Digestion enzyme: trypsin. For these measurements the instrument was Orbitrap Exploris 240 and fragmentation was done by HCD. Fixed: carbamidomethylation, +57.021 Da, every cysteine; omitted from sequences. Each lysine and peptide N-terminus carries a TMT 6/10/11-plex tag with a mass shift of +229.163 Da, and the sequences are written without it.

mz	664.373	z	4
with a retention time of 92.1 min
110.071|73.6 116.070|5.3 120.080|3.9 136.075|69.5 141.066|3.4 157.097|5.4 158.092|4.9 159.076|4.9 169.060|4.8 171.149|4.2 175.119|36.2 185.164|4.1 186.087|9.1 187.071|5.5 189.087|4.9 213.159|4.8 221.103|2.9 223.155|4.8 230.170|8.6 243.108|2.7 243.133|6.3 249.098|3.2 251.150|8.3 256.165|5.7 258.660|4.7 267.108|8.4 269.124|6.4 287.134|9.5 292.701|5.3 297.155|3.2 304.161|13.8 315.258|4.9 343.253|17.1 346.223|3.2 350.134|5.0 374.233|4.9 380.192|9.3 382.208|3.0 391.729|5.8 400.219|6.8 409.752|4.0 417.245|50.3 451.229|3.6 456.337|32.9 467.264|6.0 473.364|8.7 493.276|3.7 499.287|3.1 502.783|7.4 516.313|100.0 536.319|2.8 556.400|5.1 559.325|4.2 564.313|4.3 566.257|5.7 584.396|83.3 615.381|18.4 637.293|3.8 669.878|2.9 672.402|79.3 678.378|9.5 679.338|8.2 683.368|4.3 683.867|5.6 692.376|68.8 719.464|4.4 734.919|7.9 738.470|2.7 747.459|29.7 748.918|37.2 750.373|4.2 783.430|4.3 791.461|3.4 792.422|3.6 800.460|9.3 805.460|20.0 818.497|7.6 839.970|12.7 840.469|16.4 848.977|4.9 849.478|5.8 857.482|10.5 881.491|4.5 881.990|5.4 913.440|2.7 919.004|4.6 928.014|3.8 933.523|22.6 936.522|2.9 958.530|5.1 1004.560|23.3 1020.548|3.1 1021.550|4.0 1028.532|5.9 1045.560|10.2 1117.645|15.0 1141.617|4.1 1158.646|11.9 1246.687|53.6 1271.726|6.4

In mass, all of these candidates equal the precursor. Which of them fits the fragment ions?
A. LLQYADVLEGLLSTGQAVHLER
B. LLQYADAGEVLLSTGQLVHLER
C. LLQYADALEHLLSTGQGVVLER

C. For the b and y ions, the match counts are 10 for A, 11 for B and 28 for C.

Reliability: 0.99
Annotation: Imm-H = 110.071 | Imm-Y = 136.075 | int(TG-H2O) = 141.066 | int(GV) = 157.097 | y1-NH3 = 158.092 | int(TG) = 159.076 | y1 = 175.119 | int(VL-CO) = 185.164 | int(GQ) = 186.087 | int(AD) = 187.071 | int(ST) = 189.087 | int(VL) = 213.159 | int(HL-CO) = 223.155 | tag ion = 230.170 | int(GQG) = 243.108 | int(LE) = 243.133 | int(EH-H2O) = 249.098 | int(HL) = 251.150 | int(GVV) = 256.165 | y4^2 = 258.660 | int(EH) = 267.108 | y2-NH3 = 287.134 | y2 = 304.161 | a1 = 315.258 | b1 = 343.253 | int(YAD) = 350.134 | int(LEH) = 380.192 | y7-H2O^2 = 391.729 | y3-NH3 = 400.219 | y3 = 417.245 | int(ALEH) = 451.229 | b2 = 456.337 | int(LEHL) = 493.276 | y4-NH3 = 499.287 | y4 = 516.313 | a3 = 556.400 | b3 = 584.396 | y5 = 615.381 | y6 = 672.402 | b10-H2O^2 = 683.368 | b10-NH3^2 = 683.867 | b10^2 = 692.376 | a4 = 719.464 | b4 = 747.459 | b11^2 = 748.918 | y7-NH3 = 783.430 | y7 = 800.460 | b12^2 = 805.460 | b5 = 818.497 | b13-H2O^2 = 839.970 | b13-H2O^2 iso1 = 840.469 | b13^2 = 848.977 | b13^2 iso1 = 849.478 | y8 = 857.482 | b15^2 = 928.014 | b6 = 933.523 | y9 = 958.530 | b7 = 1004.560 | b17^2 = 1020.548 | y10-NH3 = 1028.532 | y10 = 1045.560 | b8 = 1117.645 | y11-NH3 = 1141.617 | y11 = 1158.646 | b9 = 1246.687 | y12 = 1271.726